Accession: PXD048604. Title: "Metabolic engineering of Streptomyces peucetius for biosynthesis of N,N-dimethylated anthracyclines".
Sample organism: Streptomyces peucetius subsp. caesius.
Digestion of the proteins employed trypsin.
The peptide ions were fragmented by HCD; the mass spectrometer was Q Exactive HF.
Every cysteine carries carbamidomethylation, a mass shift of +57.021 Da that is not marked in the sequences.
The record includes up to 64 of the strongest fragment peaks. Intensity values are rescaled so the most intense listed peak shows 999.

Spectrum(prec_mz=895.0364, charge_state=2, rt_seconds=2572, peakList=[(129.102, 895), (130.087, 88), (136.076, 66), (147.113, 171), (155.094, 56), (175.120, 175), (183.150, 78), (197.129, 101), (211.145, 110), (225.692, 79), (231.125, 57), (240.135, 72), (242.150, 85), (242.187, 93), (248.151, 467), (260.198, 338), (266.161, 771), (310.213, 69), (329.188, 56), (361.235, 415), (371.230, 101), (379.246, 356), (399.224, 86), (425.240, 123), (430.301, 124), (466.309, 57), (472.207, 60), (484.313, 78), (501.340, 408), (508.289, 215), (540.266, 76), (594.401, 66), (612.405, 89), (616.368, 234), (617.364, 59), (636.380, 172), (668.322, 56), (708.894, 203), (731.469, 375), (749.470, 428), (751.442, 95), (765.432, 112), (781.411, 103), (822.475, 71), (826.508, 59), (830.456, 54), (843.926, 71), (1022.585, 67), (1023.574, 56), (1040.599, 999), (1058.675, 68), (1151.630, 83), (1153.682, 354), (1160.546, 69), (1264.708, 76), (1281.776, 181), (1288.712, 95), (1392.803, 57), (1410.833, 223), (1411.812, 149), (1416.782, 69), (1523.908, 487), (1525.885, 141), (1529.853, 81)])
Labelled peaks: 147.11 y1 +K, 260.20 y2 +L, 430.30 y4 +GI, 501.34 y5 +A, 616.37 y6 +D, 830.46 y8 +VD, 1040.60 y10 +PL, 1153.68 y11 +L, 1281.78 y12 +K, 1410.83 y13 +E, 1523.91 y14 +I, 826.51 y15^2 +K, 266.16 b2 +HK, 379.25 b3 +I, 508.29 b4 +E, 636.38 b5 +K, 749.47 b6 +L, 1058.68 b9 +PLV, 1288.71 b11 +DD, 1416.78 b13 +AG, 708.89 b13^2, 1529.85 b14 +I, 765.43 b14^2, 129.10 y1-H2O, 130.09 y1-NH3, 242.19 y2-H2O, 484.31 y5-NH3, 1022.59 y10-H2O, 1023.57 y10-NH3, 1392.80 y13-H2O, 248.15 b2-H2O, 361.24 b3-H2O, 183.15 int LP-CO, 211.15 int LP, 242.15 int AGI, 310.21 int PLV, 371.23 int KIE, 425.24 int PLVD, 540.27 int PLVDD
Likeliest peptide: HKIEKLPLVDDAGILK (firm, 99%)
Chemical formula: C82H141N21O23
Theoretical neutral mass: 1788.0509 Da
Backbone bonds with an ion: 14 of 15
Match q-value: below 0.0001
Taxon: Streptomyces peucetius
Precursor neutral mass: 1788.058 Da